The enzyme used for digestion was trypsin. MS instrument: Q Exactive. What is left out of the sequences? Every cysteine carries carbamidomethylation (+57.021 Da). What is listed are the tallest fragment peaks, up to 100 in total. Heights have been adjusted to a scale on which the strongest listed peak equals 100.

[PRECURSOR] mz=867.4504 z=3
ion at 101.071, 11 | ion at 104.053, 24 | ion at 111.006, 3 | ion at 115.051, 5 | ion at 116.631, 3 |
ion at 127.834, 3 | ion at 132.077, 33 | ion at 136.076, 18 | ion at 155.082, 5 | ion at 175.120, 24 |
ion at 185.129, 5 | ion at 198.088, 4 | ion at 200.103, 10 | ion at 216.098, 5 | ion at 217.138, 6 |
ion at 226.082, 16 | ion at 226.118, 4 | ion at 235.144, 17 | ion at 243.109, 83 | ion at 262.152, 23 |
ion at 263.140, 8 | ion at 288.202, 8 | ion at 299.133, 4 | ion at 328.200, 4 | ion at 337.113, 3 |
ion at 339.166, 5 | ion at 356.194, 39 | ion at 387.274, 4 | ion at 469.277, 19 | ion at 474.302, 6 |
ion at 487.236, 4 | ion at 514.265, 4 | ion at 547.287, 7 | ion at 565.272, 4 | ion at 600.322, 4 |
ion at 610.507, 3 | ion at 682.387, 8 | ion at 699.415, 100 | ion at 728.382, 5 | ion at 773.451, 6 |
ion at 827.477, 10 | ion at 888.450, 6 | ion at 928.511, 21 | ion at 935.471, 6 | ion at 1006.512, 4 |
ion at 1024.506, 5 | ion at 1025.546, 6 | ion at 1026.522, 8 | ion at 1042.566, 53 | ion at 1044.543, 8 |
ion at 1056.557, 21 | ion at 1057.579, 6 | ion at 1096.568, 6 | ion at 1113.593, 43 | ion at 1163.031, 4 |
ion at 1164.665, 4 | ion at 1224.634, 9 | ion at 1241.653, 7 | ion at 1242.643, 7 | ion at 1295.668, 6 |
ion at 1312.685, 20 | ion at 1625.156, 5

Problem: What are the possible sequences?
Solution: NQILMQSGTAMLAQANTQPQSVIR
Certainty: almost certain
Other contenders: none found

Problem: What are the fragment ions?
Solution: y(6) at 699.415, b(2) at 243.109, y(9) at 1042.566, y(10) at 1113.593, b(3) at 356.194, y(1) at 175.120, immonium M at 104.053, y(8) at 928.511, y(12) at 1312.685, b(4) at 469.277, b(2)-NH3 at 226.082, immonium Q at 101.071, internal AQ at 200.103, y(7) at 827.477, y(11)-NH3 at 1224.634, y(2) at 288.202, b(10)-H2O at 1026.522, y(6)-NH3 at 682.387, y(11) at 1241.653, y(12)-NH3 at 1295.668, y(10)-NH3 at 1096.568, y(9)-NH3 at 1025.546, y(4) at 474.302, internal QS at 216.098, b(6) at 728.382, internal LA at 185.129, b(3)-NH3 at 339.166, b(5) at 600.322, internal QP at 226.118, a(3) at 328.200, y(3) at 387.274, internal QS-H2O at 198.088

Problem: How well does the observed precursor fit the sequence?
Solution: Referenced to the computed m/z of 867.4476, the error is +3.2 ppm.

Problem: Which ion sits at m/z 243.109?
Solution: The signal at m/z 243.109 corresponds to b(2), namely the first 2 residues (NQ), charge 1+.